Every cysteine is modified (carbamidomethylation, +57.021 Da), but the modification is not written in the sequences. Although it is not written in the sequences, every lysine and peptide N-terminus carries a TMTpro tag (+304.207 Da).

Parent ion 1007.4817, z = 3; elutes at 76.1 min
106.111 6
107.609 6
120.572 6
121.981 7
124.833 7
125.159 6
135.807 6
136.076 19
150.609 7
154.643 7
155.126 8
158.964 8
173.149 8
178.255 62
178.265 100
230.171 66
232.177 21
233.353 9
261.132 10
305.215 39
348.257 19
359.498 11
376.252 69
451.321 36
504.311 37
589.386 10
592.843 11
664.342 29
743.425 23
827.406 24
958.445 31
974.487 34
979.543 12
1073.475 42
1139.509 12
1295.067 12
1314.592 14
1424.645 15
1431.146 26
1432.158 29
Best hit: AQCYMDTEQFEEAVRDYEK [0.99]
Chemical formula: C118[13C]14H200N28[15N]4O44S2 | Calculated mass: 3019.4189 Da | Precursor mass error: +1.5 ppm | Share of listed intensity explained: 47% | Backbone bonds with an ion: 8 of 18 | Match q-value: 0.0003 | Protein: DnaJ homolog subfamily C member 7 (Dnajc7, Q9QYI3) | Taxon: Mus musculus | Measured neutral mass: 3019.423 Da | Residues the ladder does not order: T7-D16, Y17-E18
Labelled peaks:
- y1+, 451.321
- y3+, 743.425
- y13++, 974.487
- b1+, 376.252
- b2+, 504.311
- b3+, 664.342
- b4+, 827.406
- b5+, 958.445
- b6+, 1073.475
- b16++, 1139.509
- y18-NH3++, 1314.592
- a1+, 348.257
- imm(Y), 136.076
- intact tag, 305.215

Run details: The analysed material came from Mus musculus. The sample: material: heart. Digested with trypsin. These are HCD spectra acquired on Orbitrap Fusion Lumos.